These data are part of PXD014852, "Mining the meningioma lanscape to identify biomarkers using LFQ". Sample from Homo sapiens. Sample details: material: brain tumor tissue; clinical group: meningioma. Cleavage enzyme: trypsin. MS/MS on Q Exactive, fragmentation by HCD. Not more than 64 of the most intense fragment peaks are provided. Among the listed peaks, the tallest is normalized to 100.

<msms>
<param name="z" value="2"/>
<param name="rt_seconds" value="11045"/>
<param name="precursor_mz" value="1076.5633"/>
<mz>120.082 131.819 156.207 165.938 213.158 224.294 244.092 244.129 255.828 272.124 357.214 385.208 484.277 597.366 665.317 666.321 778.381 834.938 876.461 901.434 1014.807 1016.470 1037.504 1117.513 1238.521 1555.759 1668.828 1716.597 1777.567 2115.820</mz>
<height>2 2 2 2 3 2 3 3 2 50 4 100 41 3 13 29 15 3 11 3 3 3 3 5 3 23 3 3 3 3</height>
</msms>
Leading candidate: [Carbamyl]-DILVLPLDLTDTGSHEAATK (confidence 0.35)
Fragment assignments:
| m/z | ion |
|---|---|
| 213.158 | internal LV |
| 244.129 | a2 |
| 272.124 | b2 |
| 357.214 | a3 |
| 385.208 | b3 |
| 484.277 | b4 |
| 597.366 | b5 |
| 778.381 | y15(2+) |
| 834.938 | y16(2+) |
| 901.434 | y9 |
| 1016.470 | y10 |
| 1117.513 | y11 |
| 1555.759 | y15 |
| 1668.828 | y16 |